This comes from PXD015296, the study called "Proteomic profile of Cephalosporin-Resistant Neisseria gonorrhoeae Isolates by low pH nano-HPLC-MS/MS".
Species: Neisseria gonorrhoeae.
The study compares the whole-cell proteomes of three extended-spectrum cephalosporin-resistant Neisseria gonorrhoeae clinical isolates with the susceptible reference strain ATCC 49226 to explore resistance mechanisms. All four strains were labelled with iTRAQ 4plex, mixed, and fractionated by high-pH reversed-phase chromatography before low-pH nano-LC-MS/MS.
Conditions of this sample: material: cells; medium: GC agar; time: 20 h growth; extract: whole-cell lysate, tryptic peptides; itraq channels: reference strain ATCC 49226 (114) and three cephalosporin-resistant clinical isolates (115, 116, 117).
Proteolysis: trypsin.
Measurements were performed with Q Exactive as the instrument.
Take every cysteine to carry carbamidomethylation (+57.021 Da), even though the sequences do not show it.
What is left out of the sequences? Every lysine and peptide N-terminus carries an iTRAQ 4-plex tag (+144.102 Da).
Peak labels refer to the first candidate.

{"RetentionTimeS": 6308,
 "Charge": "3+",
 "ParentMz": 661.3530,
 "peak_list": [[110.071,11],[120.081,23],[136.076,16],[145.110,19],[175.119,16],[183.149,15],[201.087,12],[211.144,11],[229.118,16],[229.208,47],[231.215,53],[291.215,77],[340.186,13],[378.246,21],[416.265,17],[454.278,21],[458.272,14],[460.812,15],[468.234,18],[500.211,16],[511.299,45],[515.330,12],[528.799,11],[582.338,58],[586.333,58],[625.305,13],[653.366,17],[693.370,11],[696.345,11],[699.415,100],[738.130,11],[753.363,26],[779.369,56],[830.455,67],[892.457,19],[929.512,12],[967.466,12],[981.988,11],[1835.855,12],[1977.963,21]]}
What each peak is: 291.22 is y1 +K | 454.28 is y2 +Y | 511.30 is y3 +G | 582.34 is y4 +A | 653.37 is y5 +A | 458.27 is b3 +EAL | 586.33 is b4 +Q | 699.42 is b5 +L | 830.46 is b6 +M | 929.51 is b7 +V | 201.09 is int EA | 229.12 is int VE | 136.08 is immonium Y | 145.11 is cleaved tag
Candidate: EALQLMVEAAEAAGYK
Probability correct: 0.99
Modifications: only the fixed ones
Theoretical neutral mass: 1981.0434 Da
Cleavages seen: 10 of 15
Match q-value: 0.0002
Taxon: Neisseria gonorrhoeae
Observed mass: 1981.037 Da
Order taken from the database: E1-L3, E8-E11